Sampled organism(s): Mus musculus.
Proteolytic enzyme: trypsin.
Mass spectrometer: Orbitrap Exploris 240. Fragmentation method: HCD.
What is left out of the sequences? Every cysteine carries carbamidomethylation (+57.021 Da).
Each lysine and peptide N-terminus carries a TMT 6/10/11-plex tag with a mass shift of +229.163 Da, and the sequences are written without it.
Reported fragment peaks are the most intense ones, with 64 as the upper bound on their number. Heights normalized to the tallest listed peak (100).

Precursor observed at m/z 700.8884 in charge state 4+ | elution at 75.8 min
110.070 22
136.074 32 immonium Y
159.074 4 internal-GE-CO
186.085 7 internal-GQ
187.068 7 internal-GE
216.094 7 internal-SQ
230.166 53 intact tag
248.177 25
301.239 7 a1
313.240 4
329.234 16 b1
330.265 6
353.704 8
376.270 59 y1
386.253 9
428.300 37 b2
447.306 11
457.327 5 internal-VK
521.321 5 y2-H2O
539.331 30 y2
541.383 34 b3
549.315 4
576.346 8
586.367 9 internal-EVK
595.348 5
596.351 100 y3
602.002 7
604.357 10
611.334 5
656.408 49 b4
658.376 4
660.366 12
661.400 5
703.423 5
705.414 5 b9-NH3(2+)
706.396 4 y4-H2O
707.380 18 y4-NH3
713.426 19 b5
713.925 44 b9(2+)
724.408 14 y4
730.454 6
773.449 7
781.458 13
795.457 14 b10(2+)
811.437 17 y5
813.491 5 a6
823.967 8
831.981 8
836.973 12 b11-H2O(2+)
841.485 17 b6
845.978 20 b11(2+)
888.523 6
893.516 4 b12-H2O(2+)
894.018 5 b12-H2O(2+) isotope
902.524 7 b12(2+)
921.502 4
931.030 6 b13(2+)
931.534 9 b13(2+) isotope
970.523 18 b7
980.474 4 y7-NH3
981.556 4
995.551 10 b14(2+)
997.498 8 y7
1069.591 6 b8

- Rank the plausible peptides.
  1) VVIN(deam)GQEVKYTLGESQGYK (prob. 99%)

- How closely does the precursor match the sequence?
  The error is -13.6 ppm relative to the theoretical m/z of 700.8980.

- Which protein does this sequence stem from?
  Leukotriene A-4 hydrolase (Lta4h, P24527), residues 65 to 83.